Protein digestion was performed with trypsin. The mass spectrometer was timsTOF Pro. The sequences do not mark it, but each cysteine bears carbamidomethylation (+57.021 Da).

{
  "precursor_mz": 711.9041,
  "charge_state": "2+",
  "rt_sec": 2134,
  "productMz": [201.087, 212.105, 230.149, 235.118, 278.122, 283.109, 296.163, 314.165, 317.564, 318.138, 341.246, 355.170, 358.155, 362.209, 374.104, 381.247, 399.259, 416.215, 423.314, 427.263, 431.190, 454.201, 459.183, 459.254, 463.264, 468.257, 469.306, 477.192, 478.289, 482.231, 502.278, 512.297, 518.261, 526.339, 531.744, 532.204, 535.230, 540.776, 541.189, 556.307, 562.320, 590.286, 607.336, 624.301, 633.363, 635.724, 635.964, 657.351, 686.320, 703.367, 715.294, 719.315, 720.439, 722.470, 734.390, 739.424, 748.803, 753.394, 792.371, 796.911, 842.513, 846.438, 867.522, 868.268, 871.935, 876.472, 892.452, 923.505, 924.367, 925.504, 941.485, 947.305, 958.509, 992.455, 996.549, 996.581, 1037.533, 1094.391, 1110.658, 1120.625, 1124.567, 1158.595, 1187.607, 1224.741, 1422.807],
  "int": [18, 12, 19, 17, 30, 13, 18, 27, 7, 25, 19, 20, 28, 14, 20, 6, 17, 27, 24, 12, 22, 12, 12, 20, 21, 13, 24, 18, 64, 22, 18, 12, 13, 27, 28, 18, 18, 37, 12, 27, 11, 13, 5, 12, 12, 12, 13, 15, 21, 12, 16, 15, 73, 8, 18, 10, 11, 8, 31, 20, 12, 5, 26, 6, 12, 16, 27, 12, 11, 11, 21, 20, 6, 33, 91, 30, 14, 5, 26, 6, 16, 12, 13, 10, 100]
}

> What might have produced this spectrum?
1) EALIEFPPGPKPK | almost certain

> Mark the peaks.
201.09 -> b2, 296.16 -> b3-H2O, 399.26 -> a4, 427.26 -> b4, 469.31 -> y4, 526.34 -> y5, 556.31 -> b5, 703.37 -> b6, 720.44 -> y7, 867.52 -> y8, 996.55 -> y9, 1422.81 -> precursor

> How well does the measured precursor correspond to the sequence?
Theory gives m/z 711.9032; the error is then +1.3 ppm.

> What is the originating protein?
Uncharacterized protein (CCNA_00923, A0A0H3C4Y4), residues 52 to 64.